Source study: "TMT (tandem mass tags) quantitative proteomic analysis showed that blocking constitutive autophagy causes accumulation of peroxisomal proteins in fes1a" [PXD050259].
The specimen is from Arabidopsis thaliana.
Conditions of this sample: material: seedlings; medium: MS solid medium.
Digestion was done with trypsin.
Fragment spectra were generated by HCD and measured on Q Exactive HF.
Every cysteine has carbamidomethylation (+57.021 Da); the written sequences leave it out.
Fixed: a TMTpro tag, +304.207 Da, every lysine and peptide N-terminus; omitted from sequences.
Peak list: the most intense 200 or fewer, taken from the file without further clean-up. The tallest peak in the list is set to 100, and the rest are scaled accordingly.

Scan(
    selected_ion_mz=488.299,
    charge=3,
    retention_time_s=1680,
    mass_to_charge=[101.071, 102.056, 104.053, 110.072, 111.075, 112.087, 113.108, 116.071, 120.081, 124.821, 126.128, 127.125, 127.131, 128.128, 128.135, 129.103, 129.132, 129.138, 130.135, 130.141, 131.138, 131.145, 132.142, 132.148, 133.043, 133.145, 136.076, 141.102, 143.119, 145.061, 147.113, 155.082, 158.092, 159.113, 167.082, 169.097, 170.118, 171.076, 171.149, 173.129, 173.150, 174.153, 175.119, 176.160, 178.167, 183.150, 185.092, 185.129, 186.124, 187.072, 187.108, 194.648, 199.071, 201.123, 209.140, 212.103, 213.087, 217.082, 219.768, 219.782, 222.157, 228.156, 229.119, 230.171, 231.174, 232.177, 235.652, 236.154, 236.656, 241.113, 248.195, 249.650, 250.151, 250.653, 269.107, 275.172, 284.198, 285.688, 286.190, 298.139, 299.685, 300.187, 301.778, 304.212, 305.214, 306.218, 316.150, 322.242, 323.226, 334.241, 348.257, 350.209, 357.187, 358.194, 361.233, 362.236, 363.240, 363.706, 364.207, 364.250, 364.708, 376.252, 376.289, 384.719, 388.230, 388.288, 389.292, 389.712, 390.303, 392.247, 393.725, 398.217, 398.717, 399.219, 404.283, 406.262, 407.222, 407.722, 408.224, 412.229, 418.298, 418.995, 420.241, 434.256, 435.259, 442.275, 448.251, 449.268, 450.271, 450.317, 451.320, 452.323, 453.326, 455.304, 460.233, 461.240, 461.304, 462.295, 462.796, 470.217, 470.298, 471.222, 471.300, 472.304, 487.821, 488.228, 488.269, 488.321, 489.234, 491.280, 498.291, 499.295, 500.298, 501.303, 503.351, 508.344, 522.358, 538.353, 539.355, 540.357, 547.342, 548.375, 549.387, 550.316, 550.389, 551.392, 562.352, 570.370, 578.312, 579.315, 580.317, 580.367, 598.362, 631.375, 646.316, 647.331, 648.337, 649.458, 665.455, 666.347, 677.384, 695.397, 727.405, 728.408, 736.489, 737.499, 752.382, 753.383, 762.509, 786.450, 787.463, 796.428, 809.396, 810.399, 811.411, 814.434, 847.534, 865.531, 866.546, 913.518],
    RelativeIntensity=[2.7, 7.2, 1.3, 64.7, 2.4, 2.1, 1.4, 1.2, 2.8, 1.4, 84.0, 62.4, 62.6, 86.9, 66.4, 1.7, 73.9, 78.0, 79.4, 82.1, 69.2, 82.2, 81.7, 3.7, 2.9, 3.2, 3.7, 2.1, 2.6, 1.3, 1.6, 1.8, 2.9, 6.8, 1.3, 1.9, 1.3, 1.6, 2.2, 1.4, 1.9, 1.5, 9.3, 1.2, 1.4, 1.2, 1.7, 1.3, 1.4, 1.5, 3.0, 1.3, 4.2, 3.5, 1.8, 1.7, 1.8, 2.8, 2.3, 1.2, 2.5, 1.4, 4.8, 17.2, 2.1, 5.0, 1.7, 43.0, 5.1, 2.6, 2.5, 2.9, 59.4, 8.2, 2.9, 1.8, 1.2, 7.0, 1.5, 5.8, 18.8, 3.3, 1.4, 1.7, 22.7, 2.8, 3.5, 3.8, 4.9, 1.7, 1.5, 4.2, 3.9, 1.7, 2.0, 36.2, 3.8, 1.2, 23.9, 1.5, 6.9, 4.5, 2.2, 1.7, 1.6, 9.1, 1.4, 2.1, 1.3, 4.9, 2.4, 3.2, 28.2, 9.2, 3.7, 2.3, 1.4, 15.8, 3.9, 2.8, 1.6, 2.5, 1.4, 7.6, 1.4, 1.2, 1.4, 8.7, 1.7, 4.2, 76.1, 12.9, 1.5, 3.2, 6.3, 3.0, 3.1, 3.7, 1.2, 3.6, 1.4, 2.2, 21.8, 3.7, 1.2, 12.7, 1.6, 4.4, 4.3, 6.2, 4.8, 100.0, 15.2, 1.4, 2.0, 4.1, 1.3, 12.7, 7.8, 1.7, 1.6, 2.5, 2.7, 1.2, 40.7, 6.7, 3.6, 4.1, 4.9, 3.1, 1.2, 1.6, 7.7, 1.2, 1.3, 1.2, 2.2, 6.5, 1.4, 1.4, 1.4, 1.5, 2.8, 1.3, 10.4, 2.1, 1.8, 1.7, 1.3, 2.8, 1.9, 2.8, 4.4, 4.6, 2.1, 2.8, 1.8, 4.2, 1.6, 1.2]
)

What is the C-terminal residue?
K, that is, lysine.

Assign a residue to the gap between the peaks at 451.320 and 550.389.
The match is valine (V): gap 99.069, residue mass 99.068.

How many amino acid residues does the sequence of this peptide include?
A total of 8 residues.

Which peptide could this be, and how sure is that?
GHVESVVK [near certain, 99%]

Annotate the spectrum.
y1 (451.32), y2 (550.39), y3 (649.46), y4 (736.49), y5 (865.53), b1 (362.24), b2 (499.30), b2 2+ (250.15), b3 (598.36), b3 2+ (299.69), b4 (727.41), b4 2+ (364.21), b5 (814.43), b5 2+ (407.72), b5-H2O (796.43), b5-H2O 2+ (398.72), b6-H2O 2+ (448.25), a1 (334.24), a2 (471.30), a3 (570.37), SV-CO internal (159.11), SV-H2O internal (169.10), SV internal (187.11), ES-H2O internal (199.07), VE-CO internal (201.12), ES internal (217.08), VE internal (229.12), VES-H2O internal (298.14), VES internal (316.15), imm E (102.06), imm H (110.07), intact tag (305.21), tag reporter (126.13), tag reporter (127.13), tag reporter (127.13), tag reporter (128.13), tag reporter (128.14), tag reporter (129.13), tag reporter (129.14), tag reporter (130.14), tag reporter (130.14), tag reporter (131.14), tag reporter (131.15), tag reporter (132.14), tag reporter (132.15), tag reporter (133.15), imm H M+1 (111.08), b2 2+ M+1 (250.65), b3 2+ M+1 (300.19), intact tag M+1 (306.22), b1 M+1 (363.24), b4 2+ M+1 (364.71), b5-H2O 2+ M+1 (399.22), b5 2+ M+1 (408.22), y1 M+1 (452.32), y1 M+2 (453.33), a2 M+1 (472.30), b2 M+1 (500.30), b2 M+2 (501.30), y2 M+1 (551.39), b4 M+1 (728.41), y4 M+1 (737.50)

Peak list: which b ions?
b1, b2, b3, b4 and b5.

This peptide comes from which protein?
ATPase 2, plasma membrane-type (AHA2, P19456), residues 927 to 934; the same sequence is also encoded elsewhere (other genes: 22).